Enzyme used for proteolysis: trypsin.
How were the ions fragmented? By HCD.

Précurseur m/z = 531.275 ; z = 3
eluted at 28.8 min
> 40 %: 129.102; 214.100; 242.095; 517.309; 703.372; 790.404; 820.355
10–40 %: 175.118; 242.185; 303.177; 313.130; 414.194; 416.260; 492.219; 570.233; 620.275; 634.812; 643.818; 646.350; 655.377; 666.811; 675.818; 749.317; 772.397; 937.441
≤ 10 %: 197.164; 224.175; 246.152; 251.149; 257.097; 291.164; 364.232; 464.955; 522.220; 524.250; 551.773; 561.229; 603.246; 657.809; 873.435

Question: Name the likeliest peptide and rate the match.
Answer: KLPSTQM[+15.9949]SGETLQR, probability 99%

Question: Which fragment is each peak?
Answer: 175.12: y1; 303.18: y2; 416.26: y3; 517.31: y4; 646.35: y5; 703.37: y6; 790.40: y7; 937.44: y8; 675.82: y12++; 242.19: b2; 655.38: b6; 772.40: y7-H2O; 873.44: y8-CH4SO; 524.25: y9-H2O++; 643.82: y12-CH4SO++; 666.81: y12-H2O++; 224.18: b2-H2O; 561.23: internal PSTQM[+15.9949]

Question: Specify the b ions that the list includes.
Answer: b2 and b6.

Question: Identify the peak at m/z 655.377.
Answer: m/z 655.377 is labelled b6, which refers to the first 6 residues (KLPSTQ), charge 1+.